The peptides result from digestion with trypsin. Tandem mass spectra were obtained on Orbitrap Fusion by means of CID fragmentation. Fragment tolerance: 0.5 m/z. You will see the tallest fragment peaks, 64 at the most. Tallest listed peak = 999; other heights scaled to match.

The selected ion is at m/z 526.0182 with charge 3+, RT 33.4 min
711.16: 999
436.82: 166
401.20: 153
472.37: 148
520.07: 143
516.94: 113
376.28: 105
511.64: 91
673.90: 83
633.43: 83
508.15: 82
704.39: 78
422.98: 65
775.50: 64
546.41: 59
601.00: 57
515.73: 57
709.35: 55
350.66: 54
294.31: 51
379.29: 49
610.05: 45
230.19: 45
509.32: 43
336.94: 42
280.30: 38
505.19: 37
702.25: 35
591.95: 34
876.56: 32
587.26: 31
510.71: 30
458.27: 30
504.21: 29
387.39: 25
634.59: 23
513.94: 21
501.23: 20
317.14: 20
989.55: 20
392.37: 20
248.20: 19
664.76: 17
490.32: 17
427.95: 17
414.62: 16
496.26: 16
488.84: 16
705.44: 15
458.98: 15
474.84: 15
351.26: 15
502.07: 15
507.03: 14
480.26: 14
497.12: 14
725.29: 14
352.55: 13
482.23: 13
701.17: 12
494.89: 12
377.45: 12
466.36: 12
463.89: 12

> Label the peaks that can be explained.
294.31 b_1++, 376.28 y_1, 377.45 y_1 iso1, 379.29 y_5-H2O++, 401.20 b_3++ or b_7+++, 436.82 b_4++, 472.37 b_5++, 520.07 precursor-H2O+++, 546.41 y_2, 591.95 b_7-H2O++, 601.00 b_7++, 633.43 y_3, 634.59 y_3 iso1, 704.39 y_4, 705.44 y_4 iso1, 775.50 y_5, 876.56 y_6

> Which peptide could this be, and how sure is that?
(tmt)-K(tmt)ITAASK(ac)K(tmt) 99%